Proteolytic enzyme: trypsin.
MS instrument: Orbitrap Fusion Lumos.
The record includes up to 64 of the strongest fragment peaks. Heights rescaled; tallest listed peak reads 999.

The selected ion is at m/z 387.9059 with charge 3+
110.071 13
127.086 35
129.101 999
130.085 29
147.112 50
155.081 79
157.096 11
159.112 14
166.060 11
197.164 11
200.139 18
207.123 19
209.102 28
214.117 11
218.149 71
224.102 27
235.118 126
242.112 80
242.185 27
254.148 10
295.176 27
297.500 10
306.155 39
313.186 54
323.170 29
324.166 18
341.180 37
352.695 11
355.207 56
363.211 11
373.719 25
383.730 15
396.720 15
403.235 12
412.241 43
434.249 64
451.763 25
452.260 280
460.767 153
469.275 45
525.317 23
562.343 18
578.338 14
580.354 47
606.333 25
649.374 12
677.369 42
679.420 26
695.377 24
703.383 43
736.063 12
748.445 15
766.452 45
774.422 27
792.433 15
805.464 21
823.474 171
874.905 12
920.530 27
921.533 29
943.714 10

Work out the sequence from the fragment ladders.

The precursor at m/z 387.9059, charge 3+, has a neutral mass of 1160.696 Da.

y series, read from the C-terminus, beginning at water plus a proton (19.018):
y1 147.112: +128.094 = K
y2 218.149: +71.037 = A
y3 355.207: +137.058 = H
y4 452.260: +97.053 = P
y5 580.354: +128.094 = K
y6 679.420: +99.066 = V
y7 766.452: +87.032 = S
y8 823.474: +57.022 = G
y9 920.530: +97.056 = P
Subtracting the last y ion from MH+: 241.17 = a gap that could be K + L/I

So far the sequence reads [241.17 Da]PGSVKPHAK, with masses in place of the unread parts.

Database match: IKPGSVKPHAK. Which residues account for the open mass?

241.17: IK, 241.179 by calculation
The peptide's calculated mass is 1160.703 Da.

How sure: confident, 99%
Fragment matches: 147.11 (y1) | 218.15 (y2) | 355.21 (y3) | 452.26 (y4) | 580.35 (y5) | 679.42 (y6) | 766.45 (y7) | 383.73 (y7^2+) | 823.47 (y8) | 412.24 (y8^2+) | 920.53 (y9) | 460.77 (y9^2+) | 242.19 (b2) | 129.10 (y1-H2O) | 130.09 (y1-NH3) | 200.14 (y2-H2O) | 434.25 (y4-H2O) | 748.45 (y7-H2O) | 805.46 (y8-H2O) | 403.24 (y8-H2O^2+) | 451.76 (y9-H2O^2+) | 224.10 (PGS-H2O internal) | 242.11 (PGS internal) | 306.16 (PHA internal) | 341.18 (PGSV internal) | 363.21 (KPH internal) | 469.28 (PGSVK internal) | 110.07 (H immonium) | 921.53 (y9 isotope)